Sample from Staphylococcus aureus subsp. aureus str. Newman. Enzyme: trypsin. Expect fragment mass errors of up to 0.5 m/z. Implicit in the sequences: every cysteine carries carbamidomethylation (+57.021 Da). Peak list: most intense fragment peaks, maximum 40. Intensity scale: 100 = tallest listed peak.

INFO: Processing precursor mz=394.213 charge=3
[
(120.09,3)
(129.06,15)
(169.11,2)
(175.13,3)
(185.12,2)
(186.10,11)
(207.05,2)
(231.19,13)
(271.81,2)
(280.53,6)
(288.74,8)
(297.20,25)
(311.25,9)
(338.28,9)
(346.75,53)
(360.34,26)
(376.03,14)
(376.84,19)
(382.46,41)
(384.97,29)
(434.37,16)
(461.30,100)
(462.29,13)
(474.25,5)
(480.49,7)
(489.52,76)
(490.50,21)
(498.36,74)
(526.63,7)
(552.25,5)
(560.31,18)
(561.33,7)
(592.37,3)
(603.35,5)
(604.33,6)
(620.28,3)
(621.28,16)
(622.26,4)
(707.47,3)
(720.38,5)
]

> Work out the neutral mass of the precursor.
It comes to 1179.617 Da, via (m/z − 1.00728) × 3.

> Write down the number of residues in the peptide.
It has 10 residues.

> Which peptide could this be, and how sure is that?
{"GKQCFVTGRK": 0.99}

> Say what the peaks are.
{"immonium F": 120.09, "y1-18": 129.06, "b2-17": 169.11, "b2": 186.10, "y4^2": 231.19, "y5-18^2": 271.81, "b3-17": 297.20, "b5^2": 311.25, "y3": 360.34, "y7^2": 434.37, "y4": 461.30, "y4+i": 462.29, "b4": 474.25, "y8^2": 498.36, "y5": 560.31, "y5+i": 561.33, "b5-18": 603.35, "b5": 621.28, "b5+i": 622.26, "y6": 707.47, "b6": 720.38}

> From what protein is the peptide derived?
Large ribosomal subunit protein bL28 (rpmB, A6QGC4), residues 2 to 11.

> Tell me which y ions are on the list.
y3, y4, y5, y6, y7 and y8.

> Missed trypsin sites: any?
2 left uncut: after K2 and R9.

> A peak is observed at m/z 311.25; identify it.
It is b5^2 at m/z 311.25: the first 5 residues (GKQCF), charge 2+.